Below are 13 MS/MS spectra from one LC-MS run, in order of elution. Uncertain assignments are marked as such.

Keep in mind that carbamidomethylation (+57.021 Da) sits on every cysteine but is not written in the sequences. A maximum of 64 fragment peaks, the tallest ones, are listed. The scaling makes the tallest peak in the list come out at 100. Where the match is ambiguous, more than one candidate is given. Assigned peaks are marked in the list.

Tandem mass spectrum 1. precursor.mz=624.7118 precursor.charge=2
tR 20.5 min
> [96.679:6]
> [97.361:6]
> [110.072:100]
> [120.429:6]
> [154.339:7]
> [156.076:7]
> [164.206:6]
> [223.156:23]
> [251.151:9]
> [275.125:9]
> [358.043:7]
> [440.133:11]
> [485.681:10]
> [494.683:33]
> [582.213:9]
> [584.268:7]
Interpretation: not identified

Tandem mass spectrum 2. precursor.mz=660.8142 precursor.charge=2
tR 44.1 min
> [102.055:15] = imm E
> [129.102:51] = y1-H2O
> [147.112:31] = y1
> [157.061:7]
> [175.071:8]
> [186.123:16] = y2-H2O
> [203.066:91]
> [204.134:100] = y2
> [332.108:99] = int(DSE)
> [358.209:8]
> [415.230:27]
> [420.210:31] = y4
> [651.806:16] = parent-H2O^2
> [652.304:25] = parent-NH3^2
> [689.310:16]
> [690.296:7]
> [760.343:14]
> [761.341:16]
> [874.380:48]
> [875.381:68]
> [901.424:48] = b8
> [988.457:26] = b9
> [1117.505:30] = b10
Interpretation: REVGMNVDSEGK - 90%
Molecular formula: C52H89N17O21S
Source protein: TonB-dependent receptor (PP_3612, Q88GV5)
Position in protein: 175-186

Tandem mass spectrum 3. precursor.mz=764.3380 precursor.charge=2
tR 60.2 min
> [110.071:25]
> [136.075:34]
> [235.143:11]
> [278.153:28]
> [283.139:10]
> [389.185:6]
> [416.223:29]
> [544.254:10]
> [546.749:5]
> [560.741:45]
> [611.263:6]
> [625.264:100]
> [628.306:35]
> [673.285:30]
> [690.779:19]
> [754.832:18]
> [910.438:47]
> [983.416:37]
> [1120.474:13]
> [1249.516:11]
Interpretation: no confident match
A peptide near this m/z would explain some peaks: TREGNDFYHEMK/2 at m/z 763.84, with y2 278.153, y4 544.254, b6 673.285, b8 983.416, b9 1120.474, b10 1249.516

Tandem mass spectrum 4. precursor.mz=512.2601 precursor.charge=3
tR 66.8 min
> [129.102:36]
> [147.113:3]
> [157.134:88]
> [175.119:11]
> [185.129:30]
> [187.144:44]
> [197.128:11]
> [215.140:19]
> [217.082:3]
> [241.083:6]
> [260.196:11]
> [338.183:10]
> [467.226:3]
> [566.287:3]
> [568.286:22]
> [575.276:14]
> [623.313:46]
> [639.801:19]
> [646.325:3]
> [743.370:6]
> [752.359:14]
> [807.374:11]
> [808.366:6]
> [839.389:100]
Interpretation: no reliable match

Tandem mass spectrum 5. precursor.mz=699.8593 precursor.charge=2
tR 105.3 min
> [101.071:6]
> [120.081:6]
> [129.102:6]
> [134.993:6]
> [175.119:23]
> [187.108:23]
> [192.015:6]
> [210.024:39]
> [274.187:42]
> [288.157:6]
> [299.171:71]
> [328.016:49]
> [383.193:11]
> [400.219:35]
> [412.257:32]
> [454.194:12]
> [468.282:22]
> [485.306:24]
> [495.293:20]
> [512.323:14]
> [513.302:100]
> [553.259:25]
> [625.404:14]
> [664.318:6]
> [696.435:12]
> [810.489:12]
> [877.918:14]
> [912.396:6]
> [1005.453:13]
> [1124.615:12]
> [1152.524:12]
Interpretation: no reliable match

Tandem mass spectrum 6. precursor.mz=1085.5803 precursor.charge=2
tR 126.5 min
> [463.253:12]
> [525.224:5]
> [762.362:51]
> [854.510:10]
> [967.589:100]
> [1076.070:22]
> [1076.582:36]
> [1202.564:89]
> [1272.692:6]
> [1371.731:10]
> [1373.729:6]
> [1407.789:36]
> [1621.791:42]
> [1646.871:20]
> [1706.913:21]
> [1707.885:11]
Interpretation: no confident match

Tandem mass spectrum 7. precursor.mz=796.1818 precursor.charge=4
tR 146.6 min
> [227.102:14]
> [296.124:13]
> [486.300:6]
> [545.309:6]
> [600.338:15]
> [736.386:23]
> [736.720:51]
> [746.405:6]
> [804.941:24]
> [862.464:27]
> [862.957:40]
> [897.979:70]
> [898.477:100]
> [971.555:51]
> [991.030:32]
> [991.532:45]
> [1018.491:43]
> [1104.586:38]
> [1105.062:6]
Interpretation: no confident match

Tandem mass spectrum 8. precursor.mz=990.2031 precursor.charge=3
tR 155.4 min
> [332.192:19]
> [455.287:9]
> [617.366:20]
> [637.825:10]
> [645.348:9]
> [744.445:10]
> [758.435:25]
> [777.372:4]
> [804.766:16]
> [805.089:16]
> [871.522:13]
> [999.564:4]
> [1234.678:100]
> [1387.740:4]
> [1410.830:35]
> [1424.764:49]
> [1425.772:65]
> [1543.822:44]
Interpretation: no confident match

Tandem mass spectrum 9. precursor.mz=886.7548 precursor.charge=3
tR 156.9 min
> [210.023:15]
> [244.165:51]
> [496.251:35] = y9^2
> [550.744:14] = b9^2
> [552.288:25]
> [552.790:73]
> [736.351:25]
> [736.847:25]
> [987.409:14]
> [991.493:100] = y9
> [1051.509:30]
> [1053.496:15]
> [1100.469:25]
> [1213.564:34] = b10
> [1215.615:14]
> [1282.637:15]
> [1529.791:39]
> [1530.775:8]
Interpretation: HAMEQNEFILYYQPQFSGDGKR - 60%

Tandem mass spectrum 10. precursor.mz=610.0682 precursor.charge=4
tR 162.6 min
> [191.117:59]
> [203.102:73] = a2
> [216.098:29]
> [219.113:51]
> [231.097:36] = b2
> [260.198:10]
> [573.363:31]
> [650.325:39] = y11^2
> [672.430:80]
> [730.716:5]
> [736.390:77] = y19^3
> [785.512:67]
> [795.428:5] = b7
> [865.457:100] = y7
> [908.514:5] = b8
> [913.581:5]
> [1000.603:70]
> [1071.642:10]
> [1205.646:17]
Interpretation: TEPRPLTLETPAEHPFAEFVR - 70%
Likely interfering peptide: FASQIVALELK/2 at m/z 609.86, with b2 219.113, y2 260.198, y5 573.363, y6 672.430, y7 785.512, y9 1000.603, y10 1071.642

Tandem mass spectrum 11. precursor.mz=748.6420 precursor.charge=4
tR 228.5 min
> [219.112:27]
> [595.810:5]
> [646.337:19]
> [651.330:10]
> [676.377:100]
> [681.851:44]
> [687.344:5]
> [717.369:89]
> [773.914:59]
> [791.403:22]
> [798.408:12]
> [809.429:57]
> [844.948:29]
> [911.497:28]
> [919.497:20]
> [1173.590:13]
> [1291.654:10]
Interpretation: unknown

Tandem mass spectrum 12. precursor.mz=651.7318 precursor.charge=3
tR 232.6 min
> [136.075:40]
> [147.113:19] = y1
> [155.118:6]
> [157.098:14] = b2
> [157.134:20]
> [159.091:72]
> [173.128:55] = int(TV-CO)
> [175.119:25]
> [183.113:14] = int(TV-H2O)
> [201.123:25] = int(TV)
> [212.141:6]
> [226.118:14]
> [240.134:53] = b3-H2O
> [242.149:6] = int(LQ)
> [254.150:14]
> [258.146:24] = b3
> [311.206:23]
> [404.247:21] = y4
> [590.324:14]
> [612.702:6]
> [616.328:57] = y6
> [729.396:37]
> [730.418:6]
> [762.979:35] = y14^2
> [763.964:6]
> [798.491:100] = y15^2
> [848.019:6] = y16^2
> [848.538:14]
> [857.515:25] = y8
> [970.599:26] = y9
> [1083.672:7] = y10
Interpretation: VGTVATVLQLLKLPDGTVK with an M+1 precursor - 90%
Molecular formula: C89H158N22O26

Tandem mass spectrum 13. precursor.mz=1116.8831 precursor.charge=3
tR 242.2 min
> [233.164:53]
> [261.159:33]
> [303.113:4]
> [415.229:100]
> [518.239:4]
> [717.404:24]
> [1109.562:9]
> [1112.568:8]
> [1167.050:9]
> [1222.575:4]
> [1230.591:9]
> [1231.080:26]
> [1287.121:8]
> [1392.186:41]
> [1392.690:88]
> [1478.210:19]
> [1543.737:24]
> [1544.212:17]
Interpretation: unidentified

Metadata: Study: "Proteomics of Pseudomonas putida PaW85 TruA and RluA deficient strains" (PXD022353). Biological source: Pseudomonas putida KT2440. The protease used was trypsin. The measurements were made on LTQ Orbitrap XL.